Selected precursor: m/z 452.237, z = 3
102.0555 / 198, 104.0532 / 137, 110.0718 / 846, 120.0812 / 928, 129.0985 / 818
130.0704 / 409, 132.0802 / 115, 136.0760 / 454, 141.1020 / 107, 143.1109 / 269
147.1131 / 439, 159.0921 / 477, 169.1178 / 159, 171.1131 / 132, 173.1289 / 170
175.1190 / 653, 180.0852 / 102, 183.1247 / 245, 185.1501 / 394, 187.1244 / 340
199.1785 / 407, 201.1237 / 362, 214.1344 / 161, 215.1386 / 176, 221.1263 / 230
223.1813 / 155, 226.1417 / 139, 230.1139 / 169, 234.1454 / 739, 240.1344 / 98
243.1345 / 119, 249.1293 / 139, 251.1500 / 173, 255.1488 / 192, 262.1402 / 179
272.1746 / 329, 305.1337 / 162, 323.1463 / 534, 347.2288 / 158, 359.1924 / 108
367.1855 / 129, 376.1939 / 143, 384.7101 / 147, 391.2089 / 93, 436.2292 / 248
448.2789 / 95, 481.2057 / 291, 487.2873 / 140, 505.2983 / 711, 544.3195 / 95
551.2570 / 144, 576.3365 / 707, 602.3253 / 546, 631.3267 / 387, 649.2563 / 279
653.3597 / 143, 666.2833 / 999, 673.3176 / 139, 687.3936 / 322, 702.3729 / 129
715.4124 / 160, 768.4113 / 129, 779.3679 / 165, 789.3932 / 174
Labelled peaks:
imm(H) 110.0718
y1 147.1131
int. AGT 230.1139
y2 234.1454
b3-H2O 305.1337
b3 323.1463
y3 347.2288
int. GTLS 359.1924
b4 436.2292
y4 448.2789
int. HIDD 481.2057
y5-H2O 487.2873
y5 505.2983
b5 551.2570
y6 576.3365
b6-NH3 649.2563
b6 666.2833
b7 779.3679
Plausible peptides: {"ANHIDDIAGTLSK": 0.99}
Modifications: none; Formula: C57H95N17O21; Theoretical neutral mass: 1353.6888 Da; Share of listed intensity explained: 37%; Termini: one end was not made by the enzyme; Order not shown by the fragments: A1-H3

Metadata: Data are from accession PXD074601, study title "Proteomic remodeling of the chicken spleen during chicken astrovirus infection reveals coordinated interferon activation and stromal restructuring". The sample material stems from Gallus gallus. Experimental condition: strain: specific-pathogen-free White Leghorn; material: spleen; time: 4 days post-infection. The digest was prepared with trypsin. Which instrument? Q Exactive.